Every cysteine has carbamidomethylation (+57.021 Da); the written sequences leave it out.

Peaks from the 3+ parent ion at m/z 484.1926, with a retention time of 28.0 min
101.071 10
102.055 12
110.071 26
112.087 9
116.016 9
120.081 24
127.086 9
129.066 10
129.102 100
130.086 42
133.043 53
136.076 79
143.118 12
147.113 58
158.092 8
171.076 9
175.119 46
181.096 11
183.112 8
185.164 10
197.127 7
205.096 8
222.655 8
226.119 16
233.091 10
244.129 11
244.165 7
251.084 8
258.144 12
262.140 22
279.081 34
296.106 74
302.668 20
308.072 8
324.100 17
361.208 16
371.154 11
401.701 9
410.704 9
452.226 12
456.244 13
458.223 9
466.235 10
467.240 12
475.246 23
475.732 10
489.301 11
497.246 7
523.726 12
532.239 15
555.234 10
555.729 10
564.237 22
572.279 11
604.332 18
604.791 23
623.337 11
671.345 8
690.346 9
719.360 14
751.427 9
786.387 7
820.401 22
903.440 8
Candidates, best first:
#1 CYCM(ox)TDDKVDK (almost certain, 99%)
Chemical formula: C57H91N15O23S3
Monoisotopic mass: 1449.5574 Da
Intensity explained: 56%
Backbone bonds with an ion: 8 of 10
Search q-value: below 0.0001
From protein: Ankyrin-1 (Ank1, Q02357)
Order not fixed by the main ion series: C1-Y2, C3-M4
Annotation: {"147.113": "y1+", "262.140": "y2+", "361.208": "y3+", "489.301": "y4+", "604.332": "y5+", "302.668": "y5++", "719.360": "y6+", "820.401": "y7+", "410.704": "y7++", "564.237": "y9++", "324.100": "b2+", "129.102": "y1-H2O+", "130.086": "y1-NH3+", "244.129": "y2-H2O+", "401.701": "y7-H2O++", "903.440": "y8-CH4SO+", "532.239": "y9-CH4SO++", "555.234": "y9-H2O++", "555.729": "y9-NH3++", "133.043": "a1+", "296.106": "a2+", "308.072": "internal CM(ox)", "458.223": "internal DDKV", "136.076": "immonium Y"}

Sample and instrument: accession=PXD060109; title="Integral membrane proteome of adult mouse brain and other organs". The origin of the sample is Mus musculus. Recorded for this sample: genotype: wild type; material: lung; extract: integral membrane fraction (carbonate-extracted); time: adult. enzyme=trypsin.